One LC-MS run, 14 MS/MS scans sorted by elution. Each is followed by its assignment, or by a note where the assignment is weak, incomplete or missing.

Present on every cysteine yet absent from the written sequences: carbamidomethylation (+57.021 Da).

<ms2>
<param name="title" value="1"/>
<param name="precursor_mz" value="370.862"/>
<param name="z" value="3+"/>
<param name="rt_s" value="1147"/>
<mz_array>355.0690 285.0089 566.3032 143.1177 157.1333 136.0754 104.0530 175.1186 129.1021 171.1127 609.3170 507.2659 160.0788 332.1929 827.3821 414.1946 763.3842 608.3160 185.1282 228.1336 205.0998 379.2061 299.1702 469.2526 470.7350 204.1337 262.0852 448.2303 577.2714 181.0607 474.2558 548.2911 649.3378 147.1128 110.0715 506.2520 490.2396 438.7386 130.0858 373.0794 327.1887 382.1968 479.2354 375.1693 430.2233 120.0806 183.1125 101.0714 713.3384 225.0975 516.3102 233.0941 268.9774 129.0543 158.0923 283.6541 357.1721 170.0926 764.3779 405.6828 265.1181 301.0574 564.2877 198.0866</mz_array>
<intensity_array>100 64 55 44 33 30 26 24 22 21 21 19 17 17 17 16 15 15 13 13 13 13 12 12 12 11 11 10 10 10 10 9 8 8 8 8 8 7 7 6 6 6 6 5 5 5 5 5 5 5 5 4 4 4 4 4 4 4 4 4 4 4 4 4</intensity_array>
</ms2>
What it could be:
- VALNM[+15.9949]PHGAGK	near certain
Theoretical neutral mass: 1109.5652 Da
Order taken from the database: G8-A9
Fragment ions:
imm M	104.05
imm H	110.07
y1-H2O	129.10
y1-NH3	130.09
a2	143.12
y1	147.11
b2	171.11
y2	204.13
y6++	283.65
ALN internal	299.17
y4	332.19
y7++	357.17
LNM[+15.9949] internal	375.17
y8-CH4SO++	382.20
y8-NH3++	405.68
y8++	414.19
y9-CH4SO++	438.74
y5	469.25
y9++	470.74
y10-CH4SO++	474.26
y10++	506.25
y6	566.30
y7-CH4SO	649.34
y7	713.34
y8-CH4SO	763.38
y8	827.38

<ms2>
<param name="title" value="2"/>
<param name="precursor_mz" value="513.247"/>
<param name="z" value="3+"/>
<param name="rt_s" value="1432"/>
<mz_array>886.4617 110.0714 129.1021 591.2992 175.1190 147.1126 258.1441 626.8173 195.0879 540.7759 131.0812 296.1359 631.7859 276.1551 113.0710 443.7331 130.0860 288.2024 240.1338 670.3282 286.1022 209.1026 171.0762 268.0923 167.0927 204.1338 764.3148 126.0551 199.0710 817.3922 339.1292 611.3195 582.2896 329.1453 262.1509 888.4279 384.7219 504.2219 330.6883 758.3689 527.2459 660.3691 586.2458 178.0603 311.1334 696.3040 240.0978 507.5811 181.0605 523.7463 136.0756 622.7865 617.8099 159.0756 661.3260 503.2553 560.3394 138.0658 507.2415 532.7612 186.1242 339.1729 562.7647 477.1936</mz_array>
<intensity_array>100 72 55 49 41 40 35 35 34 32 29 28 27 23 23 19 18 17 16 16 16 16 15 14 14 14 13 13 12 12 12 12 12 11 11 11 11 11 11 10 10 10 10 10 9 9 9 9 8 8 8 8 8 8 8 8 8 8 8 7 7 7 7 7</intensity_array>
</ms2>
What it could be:
- [-17.0265]-QSSATGHPEIRDEK	near certain
Theoretical neutral mass: 1536.7168 Da
Source protein: Uncharacterized protein (AXG93_4888s1070, A0A176VH96)
Protein positions: 95-108
Protein's organism: Marchantia polymorpha
Order taken from the database: Q1-S2, G6-H7, P8-E9, I10-D12
Fragment ions:
imm H	110.07
y1-H2O	129.10
y1-NH3	130.09
SA-CO internal	131.08
y1	147.11
SA internal	159.08
GH-CO internal	167.09
a2	171.08
b2-H2O	181.06
GH internal	195.09
b2	199.07
y2-H2O	258.14
b3-H2O	268.09
y2	276.16
b3	286.10
TGH internal	296.14
y5++	330.69
b4-H2O	339.13
y7++	443.73
y8-H2O++	503.26
precursor-H2O+++	507.24
y9++	540.78
y10-H2O++	582.29
y10++	591.30
y11-H2O++	617.81
b12-H2O++	622.79
y11++	626.82
b12++	631.79
y5	660.37
y12-H2O++	661.33
y12++	670.33
b13++	696.30
y7	886.46

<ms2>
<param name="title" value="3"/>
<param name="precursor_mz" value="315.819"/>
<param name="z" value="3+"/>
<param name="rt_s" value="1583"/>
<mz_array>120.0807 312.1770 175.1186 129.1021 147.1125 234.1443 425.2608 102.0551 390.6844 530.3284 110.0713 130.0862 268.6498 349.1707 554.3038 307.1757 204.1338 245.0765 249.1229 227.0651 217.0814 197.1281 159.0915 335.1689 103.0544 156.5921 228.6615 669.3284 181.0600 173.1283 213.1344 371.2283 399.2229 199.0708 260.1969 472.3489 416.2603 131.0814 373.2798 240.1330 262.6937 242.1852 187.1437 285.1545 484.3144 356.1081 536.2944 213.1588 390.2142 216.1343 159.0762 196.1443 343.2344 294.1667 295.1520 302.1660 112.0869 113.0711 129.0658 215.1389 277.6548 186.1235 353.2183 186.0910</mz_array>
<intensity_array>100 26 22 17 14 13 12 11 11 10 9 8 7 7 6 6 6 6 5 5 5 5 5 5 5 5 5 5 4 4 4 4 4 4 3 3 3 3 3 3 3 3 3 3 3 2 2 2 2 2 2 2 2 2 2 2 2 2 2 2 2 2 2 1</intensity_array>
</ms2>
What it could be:
- FEDEIHR	near certain
Theoretical neutral mass: 944.4352 Da
Order taken from the database: F1-E2
Fragment ions:
imm E	102.06
imm H	110.07
imm R-NH3	112.09
imm F	120.08
y2++	156.59
y1	175.12
y3++	213.13
ED-CO internal	217.08
ED-H2O internal	227.07
ED internal	245.08
a2	249.12
y4-H2O++	268.65
y4++	277.65
y2-H2O	294.17
y2-NH3	295.15
y2	312.18
y5++	335.17
y6-H2O++	390.68
y3	425.26
y4-H2O	536.29
y4	554.30
y5	669.33

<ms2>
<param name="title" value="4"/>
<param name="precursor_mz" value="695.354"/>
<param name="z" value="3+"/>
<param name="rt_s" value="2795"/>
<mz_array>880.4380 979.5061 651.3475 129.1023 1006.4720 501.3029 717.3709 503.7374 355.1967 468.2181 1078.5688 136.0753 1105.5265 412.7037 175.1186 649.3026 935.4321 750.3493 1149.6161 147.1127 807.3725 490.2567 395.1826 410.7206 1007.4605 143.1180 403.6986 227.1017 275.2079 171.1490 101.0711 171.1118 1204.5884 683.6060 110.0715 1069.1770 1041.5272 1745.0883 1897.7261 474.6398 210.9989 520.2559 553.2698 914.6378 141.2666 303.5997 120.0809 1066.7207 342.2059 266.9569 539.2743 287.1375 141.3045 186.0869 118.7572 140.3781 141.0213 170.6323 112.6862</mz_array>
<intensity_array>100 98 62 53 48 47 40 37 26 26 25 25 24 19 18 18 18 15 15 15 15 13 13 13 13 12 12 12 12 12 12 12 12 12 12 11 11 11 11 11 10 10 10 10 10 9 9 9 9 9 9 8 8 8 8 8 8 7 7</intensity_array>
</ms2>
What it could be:
- KMM[+15.9949]LETGQAVVYSEPEKK	toss-up
- KM[+15.9949]MLETGQAVVYSEPEKK	toss-up
Fragment ions (best match):
imm Q	101.07
y1-H2O	129.10
imm Y	136.08
AV-CO internal	143.12
y1	147.11
AV internal	171.11
GQ internal	186.09
EP internal	227.10
y2	275.21
PEK internal	355.20
b7-H2O++	395.18
b8++	468.22
y8++	490.26
y4	501.30
b9++	503.74
b4	520.26
b10++	553.27
b5	649.30
y6	717.37
b6	750.35
b7	807.37
y7	880.44
b8	935.43
y8	979.51
b9	1006.47
y9	1078.57
b10	1105.53
y10	1149.62
b11	1204.59

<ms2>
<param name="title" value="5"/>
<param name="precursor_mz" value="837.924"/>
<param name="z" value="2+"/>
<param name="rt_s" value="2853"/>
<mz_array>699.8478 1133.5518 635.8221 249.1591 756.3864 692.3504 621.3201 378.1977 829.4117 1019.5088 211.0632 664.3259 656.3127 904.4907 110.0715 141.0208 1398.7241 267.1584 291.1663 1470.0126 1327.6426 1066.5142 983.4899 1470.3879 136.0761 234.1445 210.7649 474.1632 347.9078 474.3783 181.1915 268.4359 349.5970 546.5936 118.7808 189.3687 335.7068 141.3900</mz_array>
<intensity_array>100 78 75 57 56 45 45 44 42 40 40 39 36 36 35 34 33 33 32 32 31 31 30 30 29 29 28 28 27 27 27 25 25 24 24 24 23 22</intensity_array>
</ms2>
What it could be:
- YLAGHNDVLAGSVSGSK	near certain
Theoretical neutral mass: 1673.8373 Da
Order taken from the database: H5-N6, D7-L9, G11-V13, S16-K17
Fragment ions:
imm H	110.07
imm Y	136.08
y2	234.14
a2	249.16
y3	291.17
y4	378.20
y7	621.32
y13++	635.82
b6	656.31
y14++	664.33
y8	692.35
y15++	699.85
y16++	756.39
precursor-NH3++	829.41
b9	983.49
y14	1327.64

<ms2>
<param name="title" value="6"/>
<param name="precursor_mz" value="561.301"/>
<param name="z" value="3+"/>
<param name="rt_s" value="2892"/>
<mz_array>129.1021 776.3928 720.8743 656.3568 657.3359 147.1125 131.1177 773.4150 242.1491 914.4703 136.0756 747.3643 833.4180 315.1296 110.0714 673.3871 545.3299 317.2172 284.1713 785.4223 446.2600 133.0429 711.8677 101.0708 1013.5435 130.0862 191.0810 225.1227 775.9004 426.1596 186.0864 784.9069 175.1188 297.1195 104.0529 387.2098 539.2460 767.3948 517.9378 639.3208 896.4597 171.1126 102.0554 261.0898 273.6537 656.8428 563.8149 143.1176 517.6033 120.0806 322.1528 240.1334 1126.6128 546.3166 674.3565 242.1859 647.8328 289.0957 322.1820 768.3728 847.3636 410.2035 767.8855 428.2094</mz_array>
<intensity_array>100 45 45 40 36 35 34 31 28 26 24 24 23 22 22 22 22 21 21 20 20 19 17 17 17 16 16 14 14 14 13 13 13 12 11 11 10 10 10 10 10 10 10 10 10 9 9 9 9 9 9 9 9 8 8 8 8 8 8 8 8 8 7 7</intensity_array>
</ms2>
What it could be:
- IQEGQLVEKPFEHK	near certain
Theoretical neutral mass: 1680.8835 Da
Order taken from the database: P10-E12
Fragment ions:
imm Q	101.07
imm E	102.06
imm H	110.07
imm F	120.08
y1-H2O	129.10
y1-NH3	130.09
y1	147.11
GQ internal	186.09
b2-NH3	225.12
b2	242.15
y2	284.17
QEG-H2O internal	297.12
QEG internal	315.13
b4-H2O	410.20
b4	428.21
b5-NH3	539.25
y9++	563.81
y5-H2O	639.32
y11-NH3++	647.83
y11++	656.36
y5	657.34
y12-H2O++	711.87
y12++	720.87
y13-H2O++	775.90
y13-NH3++	776.39
y13++	784.91
y6	785.42
y7-H2O	896.46
y7	914.47
y8	1013.54
y9	1126.61

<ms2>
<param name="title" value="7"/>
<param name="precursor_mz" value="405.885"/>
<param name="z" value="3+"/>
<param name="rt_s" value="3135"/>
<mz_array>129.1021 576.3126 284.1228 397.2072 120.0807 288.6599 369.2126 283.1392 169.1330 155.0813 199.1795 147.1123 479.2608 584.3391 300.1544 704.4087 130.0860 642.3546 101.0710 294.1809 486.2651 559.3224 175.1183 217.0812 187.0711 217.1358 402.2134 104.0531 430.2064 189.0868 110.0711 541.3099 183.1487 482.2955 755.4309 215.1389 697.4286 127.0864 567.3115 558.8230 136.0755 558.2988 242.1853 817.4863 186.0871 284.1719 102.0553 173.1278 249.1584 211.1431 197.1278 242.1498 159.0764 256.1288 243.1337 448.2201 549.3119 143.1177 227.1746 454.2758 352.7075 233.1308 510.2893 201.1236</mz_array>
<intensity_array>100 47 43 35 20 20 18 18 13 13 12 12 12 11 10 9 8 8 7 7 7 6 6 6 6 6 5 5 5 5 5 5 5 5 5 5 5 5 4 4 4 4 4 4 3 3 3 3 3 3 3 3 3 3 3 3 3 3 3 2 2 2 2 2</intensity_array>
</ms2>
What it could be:
- LMSEITSGLHK	very likely
Theoretical neutral mass: 1214.6329 Da
Source protein: Uncharacterized protein (AXG93_1783s1030, A0A176VBZ3)
Protein positions: 224-234
Protein's organism: Marchantia polymorpha
Order taken from the database: L1-M2, S3-E4, G8-L9
Fragment ions:
imm E	102.06
imm M	104.05
imm H	110.07
y1-H2O	129.10
y1-NH3	130.09
y1	147.11
a2	217.14
y2	284.17
y7-H2O++	369.21
y4	454.28
y9++	486.27
y5	541.31
y6	642.35
y7	755.43

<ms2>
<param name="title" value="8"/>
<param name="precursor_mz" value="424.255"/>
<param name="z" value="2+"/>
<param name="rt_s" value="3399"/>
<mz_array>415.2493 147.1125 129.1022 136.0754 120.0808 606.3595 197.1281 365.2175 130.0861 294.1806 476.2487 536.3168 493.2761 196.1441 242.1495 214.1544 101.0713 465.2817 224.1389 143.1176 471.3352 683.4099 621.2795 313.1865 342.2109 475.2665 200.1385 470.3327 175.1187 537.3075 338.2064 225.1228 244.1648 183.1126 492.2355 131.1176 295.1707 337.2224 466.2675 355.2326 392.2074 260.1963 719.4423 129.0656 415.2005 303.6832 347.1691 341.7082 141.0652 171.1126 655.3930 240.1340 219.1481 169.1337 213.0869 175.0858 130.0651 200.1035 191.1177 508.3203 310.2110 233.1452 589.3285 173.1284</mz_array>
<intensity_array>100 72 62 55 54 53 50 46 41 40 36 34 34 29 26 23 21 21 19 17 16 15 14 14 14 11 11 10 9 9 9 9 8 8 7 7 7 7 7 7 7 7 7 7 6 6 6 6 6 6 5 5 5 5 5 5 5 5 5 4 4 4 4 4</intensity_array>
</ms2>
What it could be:
- QLLQAFK	near certain
Theoretical neutral mass: 846.4963 Da
Source protein: GrpE protein homolog (Mp_7g19490, A0AAF6C1G5)
Protein positions: 240-246
Protein's organism: Marchantia polymorpha
Order taken from the database: none
Fragment ions:
a1	101.07
imm F	120.08
y1-H2O	129.10
y1-NH3	130.09
y1	147.11
QA internal	200.10
a2	214.15
b2-H2O	224.14
b2-NH3	225.12
b2	242.15
y2	294.18
y5-NH3++	295.17
y5++	303.68
LQA internal	313.19
b3-H2O	337.22
b3-NH3	338.21
QAF internal	347.17
b3	355.23
y3	365.22
precursor-H2O++	415.25
b4-H2O	465.28
b4-NH3	466.27
y4-H2O	475.27
y4-NH3	476.25
y4	493.28
b5-H2O	536.32
b5-NH3	537.31
y5-NH3	589.33
y5	606.36
y6	719.44

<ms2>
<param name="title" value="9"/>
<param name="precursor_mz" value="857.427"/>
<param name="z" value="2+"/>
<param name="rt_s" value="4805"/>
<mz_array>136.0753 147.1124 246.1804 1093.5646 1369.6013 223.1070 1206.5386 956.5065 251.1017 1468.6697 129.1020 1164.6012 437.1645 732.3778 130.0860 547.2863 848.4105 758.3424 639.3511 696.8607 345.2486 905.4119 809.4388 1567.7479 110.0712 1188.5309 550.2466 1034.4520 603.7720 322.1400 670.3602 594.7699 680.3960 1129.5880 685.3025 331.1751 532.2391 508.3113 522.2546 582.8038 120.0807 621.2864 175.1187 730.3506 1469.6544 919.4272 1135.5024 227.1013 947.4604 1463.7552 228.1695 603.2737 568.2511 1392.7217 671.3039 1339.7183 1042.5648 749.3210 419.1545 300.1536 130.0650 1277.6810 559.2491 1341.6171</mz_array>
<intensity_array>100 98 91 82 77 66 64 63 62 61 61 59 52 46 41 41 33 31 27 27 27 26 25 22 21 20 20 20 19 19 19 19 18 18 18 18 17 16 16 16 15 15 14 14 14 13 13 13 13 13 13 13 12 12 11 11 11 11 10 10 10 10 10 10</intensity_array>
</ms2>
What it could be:
- SYADLAHFETAYVVK	near certain
Theoretical neutral mass: 1712.8410 Da
Order taken from the database: S1-Y2
Fragment ions:
imm H	110.07
imm F	120.08
y1-H2O	129.10
y1-NH3	130.09
imm Y	136.08
y1	147.11
a2	223.11
y2-H2O	228.17
y2	246.18
b2	251.10
ADL internal	300.15
b3	322.14
y3	345.25
b4-H2O	419.15
b4	437.16
y4	508.31
a5	522.25
b5-H2O	532.24
y9++	547.29
b5	550.25
b10-H2O++	559.25
b10++	568.25
y10++	582.80
b11-H2O++	594.77
b6-H2O	603.27
b11++	603.77
b6	621.29
y11++	639.35
y6	680.40
b12++	685.30
y12++	696.86
a7	730.35
y13++	732.38
b7	758.34
y7	809.44
b8	905.41
y8	956.51
b9	1034.45
y9	1093.56
b10	1135.50
y10	1164.60
b11-H2O	1188.53
b11	1206.54
y11	1277.68
b12	1369.60
y12	1392.72
y13	1463.76
b13	1468.67
b14	1567.75

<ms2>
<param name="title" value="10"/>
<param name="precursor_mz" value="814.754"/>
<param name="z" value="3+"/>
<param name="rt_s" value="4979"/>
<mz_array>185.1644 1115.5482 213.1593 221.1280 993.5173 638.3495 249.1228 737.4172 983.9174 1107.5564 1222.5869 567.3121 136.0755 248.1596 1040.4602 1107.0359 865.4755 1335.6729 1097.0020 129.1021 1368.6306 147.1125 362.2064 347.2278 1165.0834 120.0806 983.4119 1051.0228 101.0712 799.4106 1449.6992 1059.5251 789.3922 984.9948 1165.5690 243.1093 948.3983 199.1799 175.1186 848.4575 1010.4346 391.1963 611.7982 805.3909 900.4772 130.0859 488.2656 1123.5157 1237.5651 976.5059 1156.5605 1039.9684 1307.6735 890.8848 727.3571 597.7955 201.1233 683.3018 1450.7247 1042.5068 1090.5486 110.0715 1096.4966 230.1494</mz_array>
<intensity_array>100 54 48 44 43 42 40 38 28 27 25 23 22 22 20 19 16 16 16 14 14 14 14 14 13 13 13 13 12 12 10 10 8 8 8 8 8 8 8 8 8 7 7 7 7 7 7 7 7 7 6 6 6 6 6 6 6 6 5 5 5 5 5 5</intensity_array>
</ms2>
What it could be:
- IVEDWRPYYLNQQVAGYVTK	near certain
Theoretical neutral mass: 2441.2379 Da
Order taken from the database: D4-W5, P7-Y8, N11-Q12, G16-Y17
Fragment ions:
imm Q	101.07
y1-H2O	129.10
y1-NH3	130.09
imm Y	136.08
y1	147.11
a2	185.16
VT internal	201.12
b2	213.16
y2-H2O	230.15
NQ internal	243.11
y2	248.16
y3	347.23
YLN internal	391.20
y9-H2O++	488.27
y5	567.31
b9++	611.80
y6	638.35
y7	737.42
b12++	789.39
b6	799.41
y8-NH3	848.46
y8	865.48
y15++	900.48
y9-NH3	976.51
y16-NH3++	984.99
b8-NH3	1042.51
y17++	1051.02
b8	1059.53
y10-NH3	1090.55
y18-NH3++	1107.04
y18++	1115.55
y19-NH3++	1156.56
y19++	1165.08
b9	1222.59
a10	1307.67
b10	1335.67

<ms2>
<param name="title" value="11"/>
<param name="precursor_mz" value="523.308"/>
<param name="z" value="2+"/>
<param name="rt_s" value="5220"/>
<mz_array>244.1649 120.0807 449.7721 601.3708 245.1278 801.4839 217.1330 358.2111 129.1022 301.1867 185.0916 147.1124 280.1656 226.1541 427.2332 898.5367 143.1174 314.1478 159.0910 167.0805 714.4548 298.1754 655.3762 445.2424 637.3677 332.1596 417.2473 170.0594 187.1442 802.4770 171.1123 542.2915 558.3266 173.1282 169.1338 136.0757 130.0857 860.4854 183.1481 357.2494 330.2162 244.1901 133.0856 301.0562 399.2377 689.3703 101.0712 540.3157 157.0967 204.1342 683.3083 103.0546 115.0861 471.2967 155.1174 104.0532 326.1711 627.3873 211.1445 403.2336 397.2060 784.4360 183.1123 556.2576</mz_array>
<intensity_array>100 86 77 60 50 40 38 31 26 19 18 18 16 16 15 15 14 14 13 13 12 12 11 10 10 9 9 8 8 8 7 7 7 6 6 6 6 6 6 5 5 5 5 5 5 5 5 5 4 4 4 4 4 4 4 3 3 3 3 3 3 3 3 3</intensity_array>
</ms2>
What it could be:
- FPSIPFIPK	near certain
Theoretical neutral mass: 1044.6008 Da
Order taken from the database: none
Fragment ions:
imm F	120.08
y1-H2O	129.10
y1-NH3	130.09
y1	147.11
PS-CO internal	157.10
PS-H2O internal	167.08
IP-CO internal	183.15
PS internal	185.09
IP internal	211.14
a2	217.13
y2-H2O	226.15
y2	244.16
b2	245.13
PSI-H2O internal	280.17
PSI internal	298.18
y5++	301.19
b3-H2O	314.15
b3	332.16
y3	357.25
IPF internal	358.21
a4	417.25
b4-H2O	427.23
b4	445.24
y8++	449.77
IPFI internal	471.30
b5	542.29
y5	601.37
PSIPFI internal	655.38
b6	689.37
y6	714.45
b7-H2O	784.44
y7	801.48
y8	898.54

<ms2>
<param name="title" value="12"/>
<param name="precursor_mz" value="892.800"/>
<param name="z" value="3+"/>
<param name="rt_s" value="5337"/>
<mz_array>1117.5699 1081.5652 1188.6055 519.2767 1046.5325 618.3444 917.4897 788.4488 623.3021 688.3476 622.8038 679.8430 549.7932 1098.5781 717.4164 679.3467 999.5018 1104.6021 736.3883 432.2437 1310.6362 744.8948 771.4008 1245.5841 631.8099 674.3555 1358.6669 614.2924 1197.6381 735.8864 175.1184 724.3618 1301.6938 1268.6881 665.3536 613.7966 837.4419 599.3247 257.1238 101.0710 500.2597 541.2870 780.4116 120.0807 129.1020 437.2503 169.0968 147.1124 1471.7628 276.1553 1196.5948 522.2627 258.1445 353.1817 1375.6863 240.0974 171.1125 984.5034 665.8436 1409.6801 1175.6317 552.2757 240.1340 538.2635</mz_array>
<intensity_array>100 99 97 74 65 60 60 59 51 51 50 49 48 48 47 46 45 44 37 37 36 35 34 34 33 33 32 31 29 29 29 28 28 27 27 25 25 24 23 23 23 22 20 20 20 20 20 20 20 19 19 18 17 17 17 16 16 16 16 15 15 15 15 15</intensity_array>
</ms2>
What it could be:
- QQLGQPHESVTGLLAAEEAVVSGVEK	near certain
Theoretical neutral mass: 2675.3766 Da
Source protein: SWI/SNF complex subunit SWI3D (AXG93_3986s1110, A0A176VTG7)
Protein positions: 141-166
Protein's organism: Marchantia polymorpha
Order taken from the database: L3-G12, G23-V24
Fragment ions:
a1	101.07
y1-H2O	129.10
y1	147.11
LG internal	171.11
b2-NH3	240.10
b2	257.12
y2-H2O	258.14
y2	276.16
b3-NH3	353.18
y4	432.24
y5	519.28
b5-NH3	538.26
y6	618.34
b12-H2O++	622.80
b12-NH3++	623.30
b12++	631.81
b13-H2O++	679.35
b13-NH3++	679.84
b13++	688.35
y7	717.42
b14-H2O++	735.89
b14-H2O++ iso1	736.39
b14++	744.89
b15++	780.41
y8	788.45
y9	917.49
y10	1046.53
y11	1117.57
y12	1188.61
b12-NH3	1245.58
y13	1301.69
b13-NH3	1358.67
b13	1375.69
b14-NH3	1471.76

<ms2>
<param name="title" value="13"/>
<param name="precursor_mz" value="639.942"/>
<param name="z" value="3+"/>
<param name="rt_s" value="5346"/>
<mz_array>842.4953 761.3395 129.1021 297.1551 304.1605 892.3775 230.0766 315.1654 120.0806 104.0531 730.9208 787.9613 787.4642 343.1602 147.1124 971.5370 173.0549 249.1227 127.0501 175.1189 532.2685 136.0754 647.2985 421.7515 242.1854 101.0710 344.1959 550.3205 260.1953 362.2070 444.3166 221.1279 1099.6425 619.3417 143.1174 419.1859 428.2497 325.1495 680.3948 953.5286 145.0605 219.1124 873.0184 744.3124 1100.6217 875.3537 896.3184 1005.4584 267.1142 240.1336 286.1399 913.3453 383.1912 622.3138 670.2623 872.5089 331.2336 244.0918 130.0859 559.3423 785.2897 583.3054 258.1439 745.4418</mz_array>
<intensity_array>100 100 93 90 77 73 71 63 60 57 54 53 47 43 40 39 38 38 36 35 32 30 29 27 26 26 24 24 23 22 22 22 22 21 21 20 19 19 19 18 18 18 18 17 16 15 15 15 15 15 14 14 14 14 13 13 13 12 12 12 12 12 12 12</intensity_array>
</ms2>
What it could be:
- YMNNFDQLMNDLDER	near certain
Theoretical neutral mass: 1916.8033 Da
Order taken from the database: Y1-F5
Fragment ions:
imm Q	101.07
imm M	104.05
imm F	120.08
imm Y	136.08
y1	175.12
a2	267.11
y2	304.16
NDL internal	343.16
y3	419.19
y4	532.27
y5	647.30
b5	670.26
y6-NH3	744.31
y6	761.34
b6	785.29
y7-NH3	875.35
y7	892.38
b7-NH3	896.32
b7	913.35
y8	1005.46

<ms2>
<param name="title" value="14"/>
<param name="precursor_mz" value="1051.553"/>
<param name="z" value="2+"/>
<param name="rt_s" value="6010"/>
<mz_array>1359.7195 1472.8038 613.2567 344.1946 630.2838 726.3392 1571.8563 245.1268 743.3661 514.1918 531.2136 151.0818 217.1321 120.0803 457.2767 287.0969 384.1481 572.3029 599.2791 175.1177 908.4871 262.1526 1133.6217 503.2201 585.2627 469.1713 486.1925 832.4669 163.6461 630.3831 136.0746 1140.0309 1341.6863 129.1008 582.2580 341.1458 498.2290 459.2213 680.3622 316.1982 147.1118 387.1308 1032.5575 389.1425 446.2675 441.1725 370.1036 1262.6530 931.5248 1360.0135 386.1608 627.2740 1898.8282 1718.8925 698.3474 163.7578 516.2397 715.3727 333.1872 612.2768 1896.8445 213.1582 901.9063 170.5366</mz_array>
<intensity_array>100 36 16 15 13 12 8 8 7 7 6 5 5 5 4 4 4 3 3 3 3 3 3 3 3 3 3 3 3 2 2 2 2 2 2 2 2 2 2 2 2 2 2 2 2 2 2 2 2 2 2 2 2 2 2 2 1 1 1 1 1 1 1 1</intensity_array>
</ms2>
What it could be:
- DGNPFVLPETTVMAALLASR	near certain
Theoretical neutral mass: 2101.0878 Da
Source protein: ACT domain-containing protein (AXG93_4697s1240, A0A176VPA5)
Protein positions: 448-467
Protein's organism: Marchantia polymorpha
Order taken from the database: D1-N3, M13-A14, A15-L16
Fragment ions:
imm F	120.08
y1	175.12
VL internal	213.16
y2-NH3	245.13
y2	262.15
b3	287.10
y3	333.19
PFV internal	344.19
b4	384.15
y4	446.27
PFVL internal	457.28
a5	503.22
b5-NH3	514.19
b5	531.21
b6-H2O	612.28
b6-NH3	613.26
b6	630.28
y6	630.38
y13++	680.36
a7	715.37
b7-NH3	726.34
b7	743.37
y8	832.47
y17++	908.49
y9	931.52
y11	1133.62
y12	1262.65
y13-H2O	1341.69
y13	1359.72
y14	1472.80
y15	1571.86

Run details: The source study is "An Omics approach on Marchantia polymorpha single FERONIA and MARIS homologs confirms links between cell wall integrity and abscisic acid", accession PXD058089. The sample derives from Marchantia polymorpha. The sample was digested using trypsin. Mass spectrometer Q Exactive Plus, fragmentation HCD.